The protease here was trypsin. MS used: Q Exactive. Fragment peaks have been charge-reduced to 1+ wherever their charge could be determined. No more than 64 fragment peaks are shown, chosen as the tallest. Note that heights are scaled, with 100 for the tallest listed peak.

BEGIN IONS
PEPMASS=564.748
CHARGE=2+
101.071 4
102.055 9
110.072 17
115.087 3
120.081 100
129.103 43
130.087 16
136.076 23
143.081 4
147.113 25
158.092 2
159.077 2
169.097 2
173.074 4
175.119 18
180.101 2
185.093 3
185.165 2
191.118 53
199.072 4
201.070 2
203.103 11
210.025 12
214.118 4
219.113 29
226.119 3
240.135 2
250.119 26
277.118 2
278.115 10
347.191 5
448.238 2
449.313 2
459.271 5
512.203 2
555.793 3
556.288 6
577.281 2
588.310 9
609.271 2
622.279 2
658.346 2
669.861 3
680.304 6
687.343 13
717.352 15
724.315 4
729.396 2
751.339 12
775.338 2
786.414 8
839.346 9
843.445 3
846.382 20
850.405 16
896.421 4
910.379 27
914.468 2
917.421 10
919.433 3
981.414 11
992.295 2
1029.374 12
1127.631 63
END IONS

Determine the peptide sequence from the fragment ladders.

For precursor m/z 564.748 and charge 2+: neutral mass 1127.481 Da.

y ions, from the C-terminus, starting at water plus a proton (19.018):
y1 147.113: +128.095 = K
y3 347.191: +200.078 = maybe A + E; order not shown
y4 448.238: +101.047 = T
y5 577.281: +129.043 = E
y6 724.315: +147.034 = M(+15.99)
y7 839.346: +115.031 = D
y8 910.379: +71.033 = A
y9 981.414: +71.035 = A
Remainder from the last y ion to MH+: 147.07 = F

Putting the steps together: FAADM(+15.99)ET<200.078>K. This is not a full sequence.

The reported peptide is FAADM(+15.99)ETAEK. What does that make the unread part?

AE accounts for the 200.078 gap (calc. 200.080).
Total: 1127.480 Da calculated, 1127.481 Da from the precursor.

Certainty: 99%
Fragment annotation:
y(1)	147.113
y(3)	347.191
y(4)	448.238
y(5)	577.281
y(6)	724.315
y(7)	839.346
y(8)	910.379
y(9)	981.414
b(2)	219.113
y(1)-H2O	129.103
y(1)-NH3	130.087
y(8)-CH4SO	846.382
y(9)-CH4SO	917.421
a(2)	191.118
E immonium	102.055
F immonium	120.081